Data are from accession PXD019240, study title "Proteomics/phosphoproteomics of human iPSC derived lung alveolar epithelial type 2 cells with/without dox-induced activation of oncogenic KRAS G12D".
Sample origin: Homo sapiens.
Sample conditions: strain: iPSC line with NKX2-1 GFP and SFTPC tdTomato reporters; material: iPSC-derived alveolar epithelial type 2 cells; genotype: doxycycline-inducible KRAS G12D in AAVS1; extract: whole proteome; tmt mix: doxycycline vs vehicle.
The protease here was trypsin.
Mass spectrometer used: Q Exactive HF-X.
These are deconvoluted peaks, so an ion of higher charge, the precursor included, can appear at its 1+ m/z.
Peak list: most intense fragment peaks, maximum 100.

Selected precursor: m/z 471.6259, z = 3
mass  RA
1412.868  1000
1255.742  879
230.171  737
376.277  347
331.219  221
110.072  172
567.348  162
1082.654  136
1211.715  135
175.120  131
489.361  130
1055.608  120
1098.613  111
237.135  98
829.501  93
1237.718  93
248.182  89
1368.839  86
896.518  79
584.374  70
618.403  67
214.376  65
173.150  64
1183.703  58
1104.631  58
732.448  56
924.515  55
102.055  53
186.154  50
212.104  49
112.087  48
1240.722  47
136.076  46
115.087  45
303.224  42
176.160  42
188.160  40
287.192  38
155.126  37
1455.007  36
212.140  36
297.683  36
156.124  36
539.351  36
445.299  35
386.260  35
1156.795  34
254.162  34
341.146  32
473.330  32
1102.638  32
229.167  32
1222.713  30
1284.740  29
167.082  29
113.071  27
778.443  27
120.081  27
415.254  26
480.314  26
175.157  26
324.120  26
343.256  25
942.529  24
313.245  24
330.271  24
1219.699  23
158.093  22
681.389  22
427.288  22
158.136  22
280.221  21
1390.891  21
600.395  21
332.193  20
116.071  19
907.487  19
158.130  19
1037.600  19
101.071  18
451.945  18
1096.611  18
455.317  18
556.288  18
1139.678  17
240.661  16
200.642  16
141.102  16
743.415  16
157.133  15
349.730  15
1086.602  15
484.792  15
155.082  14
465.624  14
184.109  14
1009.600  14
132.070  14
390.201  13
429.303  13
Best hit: [TMT6plex]-TPRPNELK[TMT6plex]
Match probability: 99%
Also possible: -
Monoisotopic mass: 1411.8553 Da
Precursor mass error: +0.4 ppm
Backbone bonds with an ion: 6 of 7
Protein's organism: Homo sapiens
Observed mass: 1411.856 Da
Assignments:
1412.868 prec
230.171 whole tag
376.277 y1
331.219 b1
567.348 b3-NH3
1082.654 y7
489.361 y2
829.501 y5
896.518 a6
584.374 b3
618.403 y3
732.448 y4
924.515 b6
102.055 E immonium
112.087 R-NH3 immonium
303.224 a1
341.146 internal PNE
778.443 b5-NH3
415.254 y5++
600.395 y3-H2O
907.487 b6-NH3
1037.600 b7
484.792 y6-NH3++
465.624 prec-H2O+++
1009.600 a7